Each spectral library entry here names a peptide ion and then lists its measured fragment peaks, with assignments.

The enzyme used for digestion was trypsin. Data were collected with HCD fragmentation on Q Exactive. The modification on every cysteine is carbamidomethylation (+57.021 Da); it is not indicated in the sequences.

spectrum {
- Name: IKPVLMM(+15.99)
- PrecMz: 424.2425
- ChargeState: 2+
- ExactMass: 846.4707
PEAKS
104.0533, 6 [imm. M]
129.1026, 100
149.0268, 4
159.0913, 2
166.0535, 54 [y1]
169.1338, 10
183.1493, 2
197.1288, 22
197.1640, 2
217.1363, 3
225.1599, 2 [b2-17]
233.0958, 6 [y2-64]
242.1864, 7 [b2]
245.1333, 3
270.1815, 2
288.1389, 2
297.0941, 23 [y2]
310.2129, 28 [PVL internal]
325.2248, 2 [KPV internal]
346.1811, 3 [y3-64]
353.2189, 5
401.2253, 2
410.1785, 7 [y3]
413.2597, 4
438.3083, 4 [b4]
441.2542, 7 [PVLM internal]
466.3029, 5
542.3010, 9 [y5-64]
569.3492, 4
597.3431, 3
606.2990, 14 [y5]
637.3332, 2
670.4012, 3 [y6-64]
734.3915, 8 [y6]
}
ID confidence: near certain

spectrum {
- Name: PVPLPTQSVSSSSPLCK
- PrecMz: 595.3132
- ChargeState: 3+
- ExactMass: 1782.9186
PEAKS
101.0716, 23 [imm. Q]
110.0718, 18
120.0812, 41
129.1027, 16 [y1-18]
130.0864, 15 [y1-17]
136.0759, 25
147.1129, 26 [y1]
159.1130, 14 [SV-28 internal]
169.1338, 81 [a2]
171.1491, 24
173.1287, 16
175.1185, 13
183.1493, 21 [PL-28 internal]
185.0922, 8 [SP internal]
185.1650, 10
187.1077, 23 [SV internal]
187.1444, 77
197.1290, 53 [b2]
198.0873, 9
199.1439, 8
201.1236, 11
211.1449, 19 [PL internal]
215.1394, 21
244.1664, 14
246.1292, 13
294.1820, 30 [b3]
301.5083, 8
302.6955, 9
307.1431, 31 [y2]
309.1562, 11 [PTQ-18 internal]
327.1656, 16 [PTQ internal]
358.2130, 16
371.1761, 8 [PLC internal]
392.7233, 10
396.1886, 13
401.7283, 24
407.2650, 27 [b4]
477.2440, 11
517.2821, 49 [y4]
520.3099, 8
537.3062, 9 [PLPTQ internal]
590.3260, 11
604.3145, 21 [y5]
606.3233, 14
624.3354, 10 [PLPTQS internal]
631.3578, 13
691.3425, 25 [y6]
696.3585, 18
743.3646, 9
778.3800, 33 [y7]
795.4277, 8
802.4485, 18 [b8-18]
803.4404, 10 [b8-17]
820.4566, 16 [b8]
842.4415, 9
847.4041, 8 [y8-18]
862.4637, 10
865.4097, 100 [y8]
913.5008, 23
964.4745, 11 [y9]
977.4993, 47
989.5246, 10 [b10-17]
991.4876, 18
1051.5029, 19 [y10]
}
ID confidence: near certain